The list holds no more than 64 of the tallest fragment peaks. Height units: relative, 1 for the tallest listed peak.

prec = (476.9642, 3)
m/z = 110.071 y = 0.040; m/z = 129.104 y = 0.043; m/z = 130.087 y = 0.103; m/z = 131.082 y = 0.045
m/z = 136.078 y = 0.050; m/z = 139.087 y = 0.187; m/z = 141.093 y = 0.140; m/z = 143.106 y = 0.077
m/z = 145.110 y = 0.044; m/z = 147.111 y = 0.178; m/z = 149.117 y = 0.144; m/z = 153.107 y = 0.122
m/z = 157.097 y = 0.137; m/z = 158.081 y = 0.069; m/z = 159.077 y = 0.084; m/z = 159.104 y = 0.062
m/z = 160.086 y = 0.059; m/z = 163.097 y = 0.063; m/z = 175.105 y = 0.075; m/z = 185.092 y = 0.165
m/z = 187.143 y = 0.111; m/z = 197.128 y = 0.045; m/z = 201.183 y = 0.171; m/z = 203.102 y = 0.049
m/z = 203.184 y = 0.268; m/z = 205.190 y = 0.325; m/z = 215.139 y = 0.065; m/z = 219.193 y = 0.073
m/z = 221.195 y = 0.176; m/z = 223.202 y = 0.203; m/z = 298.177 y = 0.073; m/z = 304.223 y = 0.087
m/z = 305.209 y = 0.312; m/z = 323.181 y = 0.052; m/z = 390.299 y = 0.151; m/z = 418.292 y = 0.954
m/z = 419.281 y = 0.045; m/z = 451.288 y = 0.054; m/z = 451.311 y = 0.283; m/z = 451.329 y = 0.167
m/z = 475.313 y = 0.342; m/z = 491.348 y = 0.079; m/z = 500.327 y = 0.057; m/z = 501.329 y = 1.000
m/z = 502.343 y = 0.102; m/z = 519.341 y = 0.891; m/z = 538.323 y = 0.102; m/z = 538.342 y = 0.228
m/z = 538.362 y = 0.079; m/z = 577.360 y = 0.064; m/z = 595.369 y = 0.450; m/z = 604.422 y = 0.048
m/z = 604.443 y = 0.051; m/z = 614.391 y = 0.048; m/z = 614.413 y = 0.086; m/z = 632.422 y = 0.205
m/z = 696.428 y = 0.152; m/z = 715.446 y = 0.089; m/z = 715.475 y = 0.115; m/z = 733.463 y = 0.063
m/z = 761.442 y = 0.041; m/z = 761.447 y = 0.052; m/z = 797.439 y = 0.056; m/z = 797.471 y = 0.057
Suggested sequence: (+304.21)-LTITTGSK(+304.21) (0.99)
Calculated monoisotopic mass: 1427.8809 Da | Mass error: -7.1 ppm | Share of listed intensity explained: 55% | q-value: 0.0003 | Measured neutral mass: 1427.871 Da | Residues whose order the peaks leave open: none
Matched peaks:
159.08 → internal-TG
175.11 → internal-TT-CO
185.09 → internal-TT-H2O
203.10 → internal-TT
305.21 → intact tag
390.30 → a1
418.29 → b1
451.31 → y1
491.35 → a2
501.33 → b2-H2O
519.34 → b2
538.34 → y2
577.36 → y3-H2O
595.37 → y3
604.44 → a3
614.41 → b3-H2O
632.42 → b3
696.43 → y4
715.48 → b4-H2O
733.46 → b4
797.47 → y5

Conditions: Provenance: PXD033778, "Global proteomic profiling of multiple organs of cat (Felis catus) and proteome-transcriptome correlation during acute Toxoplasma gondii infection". The sample derives from Felis catus. Sample conditions: time: 7 days post-infection. Enzymatic digestion was performed using trypsin. Tandem mass spectra were obtained on TripleTOF 5600.